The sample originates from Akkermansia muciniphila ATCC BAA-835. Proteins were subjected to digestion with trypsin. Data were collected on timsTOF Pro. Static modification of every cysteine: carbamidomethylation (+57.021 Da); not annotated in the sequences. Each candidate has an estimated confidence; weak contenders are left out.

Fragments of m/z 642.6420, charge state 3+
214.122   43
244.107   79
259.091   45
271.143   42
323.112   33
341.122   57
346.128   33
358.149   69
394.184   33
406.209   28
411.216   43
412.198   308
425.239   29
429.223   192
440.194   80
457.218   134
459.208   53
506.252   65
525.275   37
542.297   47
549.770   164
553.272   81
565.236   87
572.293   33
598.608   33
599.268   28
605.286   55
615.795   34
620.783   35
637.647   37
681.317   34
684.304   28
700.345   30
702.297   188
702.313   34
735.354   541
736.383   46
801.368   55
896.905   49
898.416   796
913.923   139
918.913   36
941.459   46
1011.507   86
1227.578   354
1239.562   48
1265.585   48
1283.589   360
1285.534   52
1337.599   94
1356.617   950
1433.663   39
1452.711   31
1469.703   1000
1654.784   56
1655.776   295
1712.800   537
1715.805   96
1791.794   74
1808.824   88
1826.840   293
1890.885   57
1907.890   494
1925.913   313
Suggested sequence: VNGWIEESLPVHCTER (confident, 99%)
Cleavages seen: 12 of 15; Precursor neutral mass: 1924.904 Da; Order taken from the database: C13-R16
Peak identities: b2 at 214.12; internal-GW at 244.11; internal-EE at 259.09; b3 at 271.14; internal-NGW at 358.15; a4 at 429.22; b4-NH3 at 440.19; b4 at 457.22; internal-IEES at 459.21; y8++ at 506.25; y9++ at 549.77; b5-NH3 at 553.27; y4 at 565.24; y10-H2O++ at 605.29; y5 at 702.30; y12++ at 735.35; y6 at 801.37; y7 at 898.42; y15++ at 913.92; y8 at 1011.51; y10 at 1227.58; y11 at 1356.62; y12 at 1469.70; y13 at 1655.78; y14 at 1712.80; y15-H2O at 1808.82; y15 at 1826.84; prec at 1925.91